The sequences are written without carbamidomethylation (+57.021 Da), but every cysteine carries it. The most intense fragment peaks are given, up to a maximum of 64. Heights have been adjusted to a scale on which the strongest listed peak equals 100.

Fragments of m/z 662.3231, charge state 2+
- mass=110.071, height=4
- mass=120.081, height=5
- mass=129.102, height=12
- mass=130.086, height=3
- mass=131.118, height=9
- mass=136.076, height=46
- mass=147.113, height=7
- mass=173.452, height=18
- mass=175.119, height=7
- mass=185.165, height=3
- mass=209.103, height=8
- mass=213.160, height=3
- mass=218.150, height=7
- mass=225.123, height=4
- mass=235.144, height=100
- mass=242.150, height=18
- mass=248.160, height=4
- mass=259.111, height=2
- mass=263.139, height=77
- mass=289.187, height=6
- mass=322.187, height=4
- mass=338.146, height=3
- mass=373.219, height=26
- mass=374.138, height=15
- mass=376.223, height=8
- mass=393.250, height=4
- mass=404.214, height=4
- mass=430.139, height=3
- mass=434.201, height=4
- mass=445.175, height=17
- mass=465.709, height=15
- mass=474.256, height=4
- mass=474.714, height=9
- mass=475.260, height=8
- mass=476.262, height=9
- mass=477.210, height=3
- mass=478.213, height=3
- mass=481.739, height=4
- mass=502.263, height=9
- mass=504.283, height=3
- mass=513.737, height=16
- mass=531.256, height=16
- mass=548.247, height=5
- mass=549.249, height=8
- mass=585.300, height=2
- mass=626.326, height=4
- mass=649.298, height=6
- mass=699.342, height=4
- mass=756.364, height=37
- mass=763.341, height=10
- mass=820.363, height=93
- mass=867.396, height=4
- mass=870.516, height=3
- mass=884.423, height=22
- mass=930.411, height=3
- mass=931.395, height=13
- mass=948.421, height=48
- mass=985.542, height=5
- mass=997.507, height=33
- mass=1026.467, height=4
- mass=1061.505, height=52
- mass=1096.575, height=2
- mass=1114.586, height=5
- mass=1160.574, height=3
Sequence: YVLQGNM(+15.99)EPTR
Confidence in the match: confident, 99%
Modified residues: oxidation on M7
Chemical formula: C56H90N16O19S
Precursor mass error: +2.1 ppm
Cleavages seen: 9 of 10
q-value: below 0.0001
Order taken from the database: P9-T10
What each peak is:
- Imm-Y, 136.076
- y1, 175.119
- internal VL-CO, 185.165
- internal VL, 213.160
- a2, 235.144
- internal LQ, 242.150
- b2, 263.139
- y3, 373.219
- internal M(+15.99)EP, 374.138
- b3, 376.223
- y8-H2O²⁺, 465.709
- y8²⁺, 474.714
- y4, 502.263
- b4, 504.283
- y9²⁺, 531.256
- y5-CH4SO, 585.300
- y5, 649.298
- y6-CH4SO, 699.342
- y7-CH4SO, 756.364
- y6, 763.341
- y7, 820.363
- y8-CH4SO, 884.423
- y8-H2O, 930.411
- y8-NH3, 931.395
- y8, 948.421
- y9-CH4SO, 997.507
- y9, 1061.505
- y10-CH4SO, 1096.575
- y10, 1160.574

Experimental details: The study's record names Sulfurospirillum multivorans and Sulfurospirillum cavolei NBRC 109482. Recorded for this sample: material: cells; extract: crude extract, short SDS gel cleanup. Protein cleavage by trypsin. MS instrument: Orbitrap Fusion | fragmentation: HCD.